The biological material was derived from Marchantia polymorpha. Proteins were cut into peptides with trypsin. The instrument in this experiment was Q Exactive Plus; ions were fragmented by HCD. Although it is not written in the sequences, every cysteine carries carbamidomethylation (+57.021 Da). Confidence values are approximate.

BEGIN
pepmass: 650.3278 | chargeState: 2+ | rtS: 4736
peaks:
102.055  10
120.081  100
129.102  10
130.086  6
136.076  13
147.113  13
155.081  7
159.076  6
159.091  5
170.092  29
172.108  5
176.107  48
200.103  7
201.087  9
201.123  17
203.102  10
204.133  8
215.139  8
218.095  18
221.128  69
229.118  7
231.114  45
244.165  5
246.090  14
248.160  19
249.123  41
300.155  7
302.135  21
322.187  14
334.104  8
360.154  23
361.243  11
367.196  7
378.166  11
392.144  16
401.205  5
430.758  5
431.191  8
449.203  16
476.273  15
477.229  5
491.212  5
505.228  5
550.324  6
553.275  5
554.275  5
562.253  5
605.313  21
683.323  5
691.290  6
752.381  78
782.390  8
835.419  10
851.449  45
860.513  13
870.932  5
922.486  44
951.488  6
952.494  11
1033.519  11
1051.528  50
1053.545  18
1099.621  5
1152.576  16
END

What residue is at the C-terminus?
Lysine, written K.

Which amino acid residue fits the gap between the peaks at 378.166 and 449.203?
The match is alanine (A): gap 71.037, residue mass 71.037.

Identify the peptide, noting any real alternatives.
{"FTEAVFEDITK": "99%"}

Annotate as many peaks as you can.
imm(E) (102.055); imm(F) (120.081); y1-18 (129.102); y1-17 (130.086); y1 (147.113); int EA (201.087); int DI-28 (201.123); int IT (215.139); a2 (221.128); int DI (229.118); b2-18 (231.114); y2 (248.160); b2 (249.123); int EAV (300.155); int TEA (302.135); b3-18 (360.154); y3 (361.243); b3 (378.166); int FED (392.144); int TEAV (401.205); b4-18 (431.191); b4 (449.203); y4 (476.273); int VFED (491.212); int FEDI (505.228); y5 (605.313); y6 (752.381); y7 (851.449); y8 (922.486); y9-18 (1033.519); y9 (1051.528); y10 (1152.576)

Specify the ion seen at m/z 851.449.
m/z 851.449: y7, the last 7 residues (VFEDITK), charge 1+.

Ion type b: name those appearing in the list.
b2, b3 and b4.

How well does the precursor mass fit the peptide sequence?
The m/z should be 650.3270 in theory, so the error is +1.2 ppm.

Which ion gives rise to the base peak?
At m/z 120.081: imm(F), corresponding to the immonium ion of phenylalanine.